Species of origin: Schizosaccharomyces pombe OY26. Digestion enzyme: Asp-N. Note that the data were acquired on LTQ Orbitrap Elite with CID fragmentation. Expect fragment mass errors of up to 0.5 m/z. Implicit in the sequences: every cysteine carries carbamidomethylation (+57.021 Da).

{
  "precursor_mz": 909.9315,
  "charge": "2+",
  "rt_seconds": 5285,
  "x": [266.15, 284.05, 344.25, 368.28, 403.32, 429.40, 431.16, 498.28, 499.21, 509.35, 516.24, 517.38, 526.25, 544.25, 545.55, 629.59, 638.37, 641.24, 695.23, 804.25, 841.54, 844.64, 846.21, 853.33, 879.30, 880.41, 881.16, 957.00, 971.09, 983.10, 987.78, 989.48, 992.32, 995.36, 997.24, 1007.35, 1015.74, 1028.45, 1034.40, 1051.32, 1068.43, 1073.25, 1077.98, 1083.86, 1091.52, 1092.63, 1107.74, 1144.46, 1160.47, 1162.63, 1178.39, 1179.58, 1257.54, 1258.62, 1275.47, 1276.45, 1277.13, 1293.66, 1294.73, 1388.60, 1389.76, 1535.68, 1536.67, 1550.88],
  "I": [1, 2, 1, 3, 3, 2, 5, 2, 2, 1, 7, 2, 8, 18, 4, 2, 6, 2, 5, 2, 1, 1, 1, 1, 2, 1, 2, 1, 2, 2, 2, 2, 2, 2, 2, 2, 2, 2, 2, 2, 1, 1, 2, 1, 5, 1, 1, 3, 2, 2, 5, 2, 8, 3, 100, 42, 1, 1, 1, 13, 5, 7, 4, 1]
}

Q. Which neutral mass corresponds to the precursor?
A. 1817.848 Da, from (m/z − 1.00728) × 2.

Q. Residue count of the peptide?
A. Number of residues: 16.

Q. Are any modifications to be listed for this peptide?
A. Negative.

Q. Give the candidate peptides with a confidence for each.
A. SPVFLPSGETYDQEHL [99%]

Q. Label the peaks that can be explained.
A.
* 284.05 = b3+
* 403.32 = a4+
* 431.16 = b4+
* 516.24 = a5+
* 526.25 = y4+ or b5-H2O+
* 544.25 = b5+
* 638.37 = y11++
* 695.23 = y12++
* 804.25 = y6+
* 1091.52 = y9+
* 1092.63 = y9+ 13C
* 1257.54 = y11-H2O+
* 1258.62 = y11-H2O+ 13C
* 1275.47 = y11+
* 1276.45 = y11+ 13C
* 1388.60 = y12+
* 1389.76 = y12+ 13C
* 1535.68 = y13+
* 1536.67 = y13+ 13C

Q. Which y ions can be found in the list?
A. y6, y9, y11, y12 and y13.

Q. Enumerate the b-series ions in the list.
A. b3, b4 and b5.